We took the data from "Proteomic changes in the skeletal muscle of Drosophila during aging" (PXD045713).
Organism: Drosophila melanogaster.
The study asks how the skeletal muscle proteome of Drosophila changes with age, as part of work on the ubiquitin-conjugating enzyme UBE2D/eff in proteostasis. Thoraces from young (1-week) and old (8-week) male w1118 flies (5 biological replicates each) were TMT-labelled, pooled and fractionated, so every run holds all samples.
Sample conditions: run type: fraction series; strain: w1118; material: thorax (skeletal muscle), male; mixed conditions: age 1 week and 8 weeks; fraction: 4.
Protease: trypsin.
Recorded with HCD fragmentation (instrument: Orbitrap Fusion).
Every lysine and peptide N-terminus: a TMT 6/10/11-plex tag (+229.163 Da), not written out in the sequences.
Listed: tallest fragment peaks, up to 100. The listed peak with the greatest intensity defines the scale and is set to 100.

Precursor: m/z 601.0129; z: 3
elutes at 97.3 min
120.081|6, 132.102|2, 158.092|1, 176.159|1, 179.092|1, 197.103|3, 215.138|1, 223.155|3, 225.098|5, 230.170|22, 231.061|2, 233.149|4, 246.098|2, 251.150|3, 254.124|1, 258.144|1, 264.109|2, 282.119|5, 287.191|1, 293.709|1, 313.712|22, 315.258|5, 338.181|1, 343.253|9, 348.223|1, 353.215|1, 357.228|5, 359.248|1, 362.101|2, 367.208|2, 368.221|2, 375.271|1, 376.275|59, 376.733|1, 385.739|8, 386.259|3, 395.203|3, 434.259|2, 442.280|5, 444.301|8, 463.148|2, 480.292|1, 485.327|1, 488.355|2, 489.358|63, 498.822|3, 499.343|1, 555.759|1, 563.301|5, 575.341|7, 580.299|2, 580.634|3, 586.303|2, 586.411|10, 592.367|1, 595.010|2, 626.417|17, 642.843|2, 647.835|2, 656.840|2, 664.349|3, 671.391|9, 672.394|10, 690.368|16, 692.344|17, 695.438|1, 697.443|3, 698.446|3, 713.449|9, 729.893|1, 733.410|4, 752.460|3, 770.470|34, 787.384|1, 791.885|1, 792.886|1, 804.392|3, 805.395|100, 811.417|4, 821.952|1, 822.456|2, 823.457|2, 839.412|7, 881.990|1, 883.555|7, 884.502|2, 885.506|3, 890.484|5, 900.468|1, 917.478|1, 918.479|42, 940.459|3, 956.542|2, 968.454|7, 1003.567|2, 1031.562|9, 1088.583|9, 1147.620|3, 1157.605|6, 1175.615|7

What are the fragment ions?
376.275 (y1), 489.358 (y2), 626.417 (y3), 313.712 (y3^2), 713.449 (y4), 357.228 (y4^2), 770.470 (y5), 385.739 (y5^2), 883.555 (y6), 442.280 (y6^2), 498.822 (y7^2), 729.893 (y11^2), 343.253 (b1), 444.301 (b2), 575.341 (b3), 690.368 (b4), 805.395 (b5), 918.479 (b6), 1031.562 (b7), 1088.583 (b8), 1175.615 (b9), 656.840 (b10^2), 359.248 (y1-NH3), 695.438 (y4-H2O), 348.223 (y4-H2O^2), 752.460 (y5-H2O), 376.733 (y5-H2O^2), 787.384 (b5-H2O), 900.468 (b6-H2O), 1157.605 (b9-H2O), 647.835 (b10-H2O^2), 315.258 (a1), 890.484 (a6), 1003.567 (a7), 1147.620 (a9), 595.010 (prec-H2O^3), 197.103 (int SH-CO), 223.155 (int HL-CO), 225.098 (int SH), 231.061 (int DD), 251.150 (int HL), 258.144 (int LGS), 264.109 (int GSH-H2O), 282.119 (int GSH), 338.181 (int SHL), 362.101 (int MDD), 395.203 (int LGSH), 463.148 (int TMDD), 230.170 (cleaved tag)

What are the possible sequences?
ITMDDLLGSHLK, high